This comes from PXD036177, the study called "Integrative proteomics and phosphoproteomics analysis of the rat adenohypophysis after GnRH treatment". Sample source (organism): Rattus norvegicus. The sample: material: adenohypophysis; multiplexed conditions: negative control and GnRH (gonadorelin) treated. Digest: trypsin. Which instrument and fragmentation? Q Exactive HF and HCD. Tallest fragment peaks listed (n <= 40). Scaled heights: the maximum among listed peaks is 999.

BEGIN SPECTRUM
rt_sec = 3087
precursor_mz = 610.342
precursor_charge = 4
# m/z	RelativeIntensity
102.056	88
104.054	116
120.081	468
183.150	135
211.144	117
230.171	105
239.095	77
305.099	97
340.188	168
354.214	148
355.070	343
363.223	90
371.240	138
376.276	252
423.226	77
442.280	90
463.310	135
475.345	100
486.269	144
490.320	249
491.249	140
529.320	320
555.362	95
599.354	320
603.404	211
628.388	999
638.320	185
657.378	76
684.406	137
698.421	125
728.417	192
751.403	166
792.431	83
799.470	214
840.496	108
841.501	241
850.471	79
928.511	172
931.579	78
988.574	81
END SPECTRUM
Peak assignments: y1 +K[TMT6plex] at 376.276; y2 +N at 490.320; y3 +L at 603.404; y6 +TQV at 931.579; b2 +[TMT6plex]-NM[Oxidation] at 491.249; b3 +F at 638.320; b4 +L at 751.403; b5 +V at 850.471; immonium E at 102.056; immonium M at 104.054; immonium F at 120.081; intact tag at 230.171
Candidates, best first:
1. [TMT6plex]-NM[Oxidation]FLVGEGDSVITQVLNK[TMT6plex] [90%]
Mods: a TMT 6/10/11-plex tag on the N-terminus, oxidation on M2 and a TMT 6/10/11-plex tag on K18
Molecular formula: C102[13C]8H182N24[15N]2O33S
Bonds covered: 8 of 17
Source protein: PC4 and SFRS1-interacting protein (Psip1, Q812D1)
Species: Rattus norvegicus